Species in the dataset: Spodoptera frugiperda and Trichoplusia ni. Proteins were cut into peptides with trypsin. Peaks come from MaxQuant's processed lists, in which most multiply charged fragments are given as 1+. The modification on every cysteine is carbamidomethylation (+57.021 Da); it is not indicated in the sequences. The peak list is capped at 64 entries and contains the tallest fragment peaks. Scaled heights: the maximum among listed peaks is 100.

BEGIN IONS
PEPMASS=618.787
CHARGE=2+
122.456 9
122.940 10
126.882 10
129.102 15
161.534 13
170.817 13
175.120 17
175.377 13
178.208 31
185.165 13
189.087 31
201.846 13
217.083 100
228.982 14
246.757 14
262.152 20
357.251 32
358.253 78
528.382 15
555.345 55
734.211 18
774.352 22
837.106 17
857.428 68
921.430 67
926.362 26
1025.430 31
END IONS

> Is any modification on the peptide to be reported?
Yes. To be listed: oxidation on M6.

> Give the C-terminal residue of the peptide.
Arginine (R)

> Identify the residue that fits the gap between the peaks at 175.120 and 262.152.
The residue mass of serine (S) is 87.032, which matches the gap of 87.032.

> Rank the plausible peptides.
SEVFDM(+15.99)LHSR - 0.99

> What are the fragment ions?
y1 at 175.12, y2 at 262.15, y6 at 774.35, y7 at 921.43, b2 at 217.08, y7-CH4SO at 857.43, a2 at 189.09

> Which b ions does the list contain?
b2.

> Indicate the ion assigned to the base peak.
The identity of the m/z 217.083 peak is b2: the first 2 residues (SE), charge 1+.